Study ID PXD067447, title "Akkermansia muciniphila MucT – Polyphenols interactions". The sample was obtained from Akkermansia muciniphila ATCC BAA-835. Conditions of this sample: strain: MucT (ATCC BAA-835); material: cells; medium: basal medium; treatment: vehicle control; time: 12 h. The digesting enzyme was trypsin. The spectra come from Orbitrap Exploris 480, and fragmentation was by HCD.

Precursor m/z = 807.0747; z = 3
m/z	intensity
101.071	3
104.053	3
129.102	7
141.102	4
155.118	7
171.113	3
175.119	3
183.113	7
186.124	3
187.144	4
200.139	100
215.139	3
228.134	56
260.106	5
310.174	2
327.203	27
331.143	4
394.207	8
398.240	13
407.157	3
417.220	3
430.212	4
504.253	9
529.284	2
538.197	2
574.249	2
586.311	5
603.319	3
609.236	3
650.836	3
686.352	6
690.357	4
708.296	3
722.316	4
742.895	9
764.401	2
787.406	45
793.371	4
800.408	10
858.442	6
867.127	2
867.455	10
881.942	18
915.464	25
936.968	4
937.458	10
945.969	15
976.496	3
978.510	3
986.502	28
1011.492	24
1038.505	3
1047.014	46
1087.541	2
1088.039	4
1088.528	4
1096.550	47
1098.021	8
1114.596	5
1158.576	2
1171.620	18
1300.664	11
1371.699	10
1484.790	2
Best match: NIVAMQYDLAEGKAGAPSVSGNAR
Confidence in the match: secure, 99%
Elemental formula: C102H167N31O35S
Intensity explained: 88%
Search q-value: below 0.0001
Organism: Akkermansia muciniphila
Order taken from the database: N1-I2, G21-N22
Assignments:
  200.139 a2
  228.134 b2
  1096.550 y22 2+
  1047.014 y21 2+
  787.406 y8
  986.502 y11
  327.203 b3
  915.464 y10
  1011.492 y20 2+
  881.942 y18 2+
  1171.620 y13
  945.969 y19 2+
  398.240 b4
  1300.664 y14
  937.458 y19-NH3 2+
  800.408 y17 2+
  1371.699 y15
  742.895 y16 2+
  504.253 y5
  394.207 y8 2+
  686.352 y15 2+
  858.442 y9
  586.311 y13 2+
  1114.596 y12
  260.106 int(MQ)
  690.357 y7
  331.143 int(AMQ)
  1088.039 y22-NH3 2+
  936.968 y19-H2O 2+
  430.212 int(VAMQ)
  650.836 y14 2+
  104.053 imm M
  407.157 int(QYD)
  175.119 y1
  603.319 y6
  101.071 imm Q
  171.113 int(VA)
  417.220 y4
  186.124 int(GK)
  538.197 int(MQYD)
  1484.790 y16
  529.284 b5
  1087.541 b22 2+
  310.174 b3-NH3